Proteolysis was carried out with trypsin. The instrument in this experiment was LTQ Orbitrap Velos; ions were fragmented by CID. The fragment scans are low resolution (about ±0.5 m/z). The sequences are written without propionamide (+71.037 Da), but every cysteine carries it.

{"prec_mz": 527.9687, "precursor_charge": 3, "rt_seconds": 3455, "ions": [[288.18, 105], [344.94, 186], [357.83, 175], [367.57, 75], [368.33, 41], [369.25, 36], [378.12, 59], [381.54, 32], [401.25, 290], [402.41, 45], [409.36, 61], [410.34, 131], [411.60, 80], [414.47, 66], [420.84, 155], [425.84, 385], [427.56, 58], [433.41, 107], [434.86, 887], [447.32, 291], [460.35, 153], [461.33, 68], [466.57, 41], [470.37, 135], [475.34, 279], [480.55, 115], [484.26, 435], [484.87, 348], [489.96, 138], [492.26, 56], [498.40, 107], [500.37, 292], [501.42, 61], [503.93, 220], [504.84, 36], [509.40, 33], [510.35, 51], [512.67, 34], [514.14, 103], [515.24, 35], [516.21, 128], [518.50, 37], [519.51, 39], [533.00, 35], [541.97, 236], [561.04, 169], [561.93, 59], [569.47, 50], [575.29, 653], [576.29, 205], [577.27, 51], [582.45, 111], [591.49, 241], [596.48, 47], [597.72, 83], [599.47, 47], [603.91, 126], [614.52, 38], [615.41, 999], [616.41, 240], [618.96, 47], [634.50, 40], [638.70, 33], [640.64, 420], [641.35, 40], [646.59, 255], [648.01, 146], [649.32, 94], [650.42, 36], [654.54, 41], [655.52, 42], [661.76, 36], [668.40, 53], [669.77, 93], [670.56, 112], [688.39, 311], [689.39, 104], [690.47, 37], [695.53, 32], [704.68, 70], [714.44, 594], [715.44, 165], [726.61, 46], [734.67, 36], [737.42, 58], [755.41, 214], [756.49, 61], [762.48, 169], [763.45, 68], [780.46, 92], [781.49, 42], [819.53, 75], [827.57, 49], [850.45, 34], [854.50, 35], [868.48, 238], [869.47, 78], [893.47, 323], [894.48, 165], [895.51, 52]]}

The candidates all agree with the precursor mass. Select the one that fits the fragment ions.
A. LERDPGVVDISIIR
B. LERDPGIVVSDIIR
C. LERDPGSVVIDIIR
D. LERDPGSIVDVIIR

Candidate D, LERDPGSIVDVIIR. How many b and y ions does each candidate match? 10 for A, 12 for B, 16 for C and 21 for D.

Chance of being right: 99%
Peak annotations: 288.18 [y2], 401.25 [y3], 500.37 [y4], 615.41 [y5], 714.44 [y6], 357.83 [y6(2+)], 827.57 [y7], 670.56 [y12(2+)], 668.40 [b6], 755.41 [b7], 868.48 [b8], 434.86 [b8(2+)], 484.26 [b9(2+)], 541.97 [b10(2+)], 591.49 [b11(2+)], 648.01 [b12(2+)], 425.84 [b8-H2O(2+)], 582.45 [b11-H2O(2+)], 402.41 [y3 iso1], 501.42 [y4 iso1], 616.41 [y5 iso1], 715.44 [y6 iso1], 756.49 [b7 iso1], 869.47 [b8 iso1]